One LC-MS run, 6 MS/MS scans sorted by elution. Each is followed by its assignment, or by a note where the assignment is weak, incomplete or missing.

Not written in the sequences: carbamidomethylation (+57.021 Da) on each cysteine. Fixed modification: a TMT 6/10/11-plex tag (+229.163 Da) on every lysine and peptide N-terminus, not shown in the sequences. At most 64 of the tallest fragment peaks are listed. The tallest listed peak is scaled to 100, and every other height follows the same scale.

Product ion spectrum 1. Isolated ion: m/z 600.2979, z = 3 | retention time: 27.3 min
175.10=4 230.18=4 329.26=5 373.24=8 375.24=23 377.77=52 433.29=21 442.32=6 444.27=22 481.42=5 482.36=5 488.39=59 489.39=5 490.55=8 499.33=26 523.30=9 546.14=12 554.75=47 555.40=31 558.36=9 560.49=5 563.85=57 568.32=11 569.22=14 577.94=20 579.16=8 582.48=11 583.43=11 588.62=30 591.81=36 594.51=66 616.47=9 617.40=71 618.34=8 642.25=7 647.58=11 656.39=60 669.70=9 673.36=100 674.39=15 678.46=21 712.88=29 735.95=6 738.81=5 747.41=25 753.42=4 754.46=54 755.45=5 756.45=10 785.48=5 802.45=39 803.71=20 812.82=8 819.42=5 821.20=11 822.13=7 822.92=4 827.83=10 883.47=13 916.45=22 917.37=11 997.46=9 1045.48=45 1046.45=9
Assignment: VRMADNEVM[Oxidation]DAFR
Estimated probability: 35%
Annotated peaks: {"y1": 175.10, "b1": 329.26, "y3-H2O": 375.24, "y6²⁺": 377.77, "y7-H2O²⁺": 433.29, "y7²⁺": 442.32, "y8²⁺": 499.33, "b7²⁺": 523.30, "b8-H2O²⁺": 563.85, "y10-H2O²⁺": 583.43, "prec-H2O³⁺": 594.51, "b3": 616.47, "y12²⁺": 735.95, "y6": 754.46, "y6 iso1": 755.45, "b5-NH3": 785.48, "b5": 802.45, "b12²⁺": 812.82, "y7": 883.47, "b6": 916.45, "b6 iso1": 917.37, "y8": 997.46, "b7": 1045.48, "b7 iso1": 1046.45}

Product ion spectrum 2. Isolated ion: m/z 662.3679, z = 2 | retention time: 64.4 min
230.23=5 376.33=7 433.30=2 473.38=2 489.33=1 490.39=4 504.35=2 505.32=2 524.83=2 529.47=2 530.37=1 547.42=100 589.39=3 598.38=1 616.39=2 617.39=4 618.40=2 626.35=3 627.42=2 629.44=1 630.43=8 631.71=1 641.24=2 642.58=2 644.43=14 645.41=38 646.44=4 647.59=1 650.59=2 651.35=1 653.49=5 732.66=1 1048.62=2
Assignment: unassigned

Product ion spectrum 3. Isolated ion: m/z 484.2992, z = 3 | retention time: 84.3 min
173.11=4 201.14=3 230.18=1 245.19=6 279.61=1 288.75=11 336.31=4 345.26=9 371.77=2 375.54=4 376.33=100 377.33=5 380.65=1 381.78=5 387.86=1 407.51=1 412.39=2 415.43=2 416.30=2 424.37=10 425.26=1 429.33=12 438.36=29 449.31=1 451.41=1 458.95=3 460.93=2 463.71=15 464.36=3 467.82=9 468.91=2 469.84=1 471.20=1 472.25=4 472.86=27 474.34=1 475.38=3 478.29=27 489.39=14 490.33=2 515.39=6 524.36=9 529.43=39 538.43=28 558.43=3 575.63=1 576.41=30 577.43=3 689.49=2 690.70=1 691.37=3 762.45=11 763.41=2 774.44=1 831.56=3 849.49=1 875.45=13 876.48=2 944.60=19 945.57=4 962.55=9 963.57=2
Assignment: GHLPGALAEK
Estimated probability: 40%
Annotated peaks: {"y3²⁺": 288.75, "y4²⁺": 345.26, "y1": 376.33, "y1 iso1": 377.33, "b6²⁺": 381.78, "b2": 424.37, "b2 iso1": 425.26, "b7-H2O²⁺": 429.33, "b7²⁺": 438.36, "prec-H2O³⁺": 478.29, "b9-H2O²⁺": 529.43, "b9²⁺": 538.43, "y3-H2O": 558.43, "y3": 576.41, "y3 iso1": 577.43, "y4": 689.49, "b5": 691.37, "b6": 762.45, "b6 iso1": 763.41, "b7": 875.45, "b7 iso1": 876.48}

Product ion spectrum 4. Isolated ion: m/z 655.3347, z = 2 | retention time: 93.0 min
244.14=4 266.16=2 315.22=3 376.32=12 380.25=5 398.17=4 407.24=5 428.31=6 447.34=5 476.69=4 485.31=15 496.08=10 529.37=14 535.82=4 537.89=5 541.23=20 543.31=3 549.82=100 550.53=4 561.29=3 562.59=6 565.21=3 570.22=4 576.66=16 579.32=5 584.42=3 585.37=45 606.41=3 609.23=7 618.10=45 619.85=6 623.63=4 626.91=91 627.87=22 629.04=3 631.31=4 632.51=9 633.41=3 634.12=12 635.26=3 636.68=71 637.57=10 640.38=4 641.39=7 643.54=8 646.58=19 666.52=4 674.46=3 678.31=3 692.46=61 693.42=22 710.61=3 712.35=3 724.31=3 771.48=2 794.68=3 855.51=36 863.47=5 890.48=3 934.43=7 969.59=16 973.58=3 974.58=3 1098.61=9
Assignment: no reliable match

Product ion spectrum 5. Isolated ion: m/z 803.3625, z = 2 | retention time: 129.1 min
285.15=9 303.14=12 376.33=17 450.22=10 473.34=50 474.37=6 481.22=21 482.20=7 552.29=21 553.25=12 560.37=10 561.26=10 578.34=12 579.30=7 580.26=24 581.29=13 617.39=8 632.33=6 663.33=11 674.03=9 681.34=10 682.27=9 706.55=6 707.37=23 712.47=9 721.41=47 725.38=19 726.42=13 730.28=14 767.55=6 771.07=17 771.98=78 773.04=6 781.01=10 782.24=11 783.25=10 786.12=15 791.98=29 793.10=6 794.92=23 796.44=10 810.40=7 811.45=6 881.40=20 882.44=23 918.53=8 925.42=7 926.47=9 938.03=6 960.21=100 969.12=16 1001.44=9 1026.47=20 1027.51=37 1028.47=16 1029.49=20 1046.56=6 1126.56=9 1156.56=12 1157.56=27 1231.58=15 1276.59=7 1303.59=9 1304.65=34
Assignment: unassigned

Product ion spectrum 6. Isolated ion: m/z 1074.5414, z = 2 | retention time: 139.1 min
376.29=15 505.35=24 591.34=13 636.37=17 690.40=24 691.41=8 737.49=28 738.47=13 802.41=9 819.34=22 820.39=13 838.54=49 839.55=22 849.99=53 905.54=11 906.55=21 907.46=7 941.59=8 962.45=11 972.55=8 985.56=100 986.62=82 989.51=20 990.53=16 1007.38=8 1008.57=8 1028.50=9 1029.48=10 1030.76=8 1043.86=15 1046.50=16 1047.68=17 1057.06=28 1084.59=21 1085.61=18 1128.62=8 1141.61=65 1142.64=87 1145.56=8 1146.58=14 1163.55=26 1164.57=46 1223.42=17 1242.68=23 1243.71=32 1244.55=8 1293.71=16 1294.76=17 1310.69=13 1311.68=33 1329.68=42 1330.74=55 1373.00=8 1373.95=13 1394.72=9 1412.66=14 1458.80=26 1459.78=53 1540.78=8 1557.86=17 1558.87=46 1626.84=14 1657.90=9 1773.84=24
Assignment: no peptide assigned

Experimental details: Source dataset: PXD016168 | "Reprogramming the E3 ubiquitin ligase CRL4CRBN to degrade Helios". This sample is of Homo sapiens origin. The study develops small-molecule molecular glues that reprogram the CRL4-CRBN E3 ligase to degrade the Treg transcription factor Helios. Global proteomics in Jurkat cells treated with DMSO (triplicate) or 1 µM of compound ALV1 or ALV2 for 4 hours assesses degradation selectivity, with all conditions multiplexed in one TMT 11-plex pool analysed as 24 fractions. The sample: run type: fraction series; strain: Jurkat; material: cells; health: T-cell acute lymphoblastic leukemia cell line; time: 4 hours; tmt channels: vehicle (DMSO) x3, ALV1 1 µM, ALV2 1 µM; fraction: 9. Enzyme: trypsin. Fragmentation by CID; spectra measured on Orbitrap Fusion Lumos. Fragment m/z values are accurate only to about 0.5.